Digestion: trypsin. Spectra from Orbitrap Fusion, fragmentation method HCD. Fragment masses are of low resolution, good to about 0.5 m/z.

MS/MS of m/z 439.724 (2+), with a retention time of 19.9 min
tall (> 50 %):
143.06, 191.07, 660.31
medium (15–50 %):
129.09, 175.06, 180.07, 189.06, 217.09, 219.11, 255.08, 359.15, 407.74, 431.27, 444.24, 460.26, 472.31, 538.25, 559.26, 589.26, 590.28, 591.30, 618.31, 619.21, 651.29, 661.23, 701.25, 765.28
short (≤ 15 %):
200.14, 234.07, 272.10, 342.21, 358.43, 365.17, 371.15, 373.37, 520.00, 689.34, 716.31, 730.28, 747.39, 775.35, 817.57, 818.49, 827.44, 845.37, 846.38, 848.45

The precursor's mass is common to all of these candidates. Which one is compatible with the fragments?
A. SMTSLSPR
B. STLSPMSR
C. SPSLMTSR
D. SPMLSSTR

The answer is A. Matched b and y ions: 8 for A, 2 for B, 2 for C and 1 for D.

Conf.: 99%
Annotated peaks: 660.31: y6 | 191.07: a2 | 472.31: y4 | 559.26: y5 | 175.06: y1 | 359.15: y3 | 589.26: b6-H2O | 255.08: y2-NH3 | 661.23: y6 iso1 | 219.11: b2 | 272.10: y2 | 342.21: y3-NH3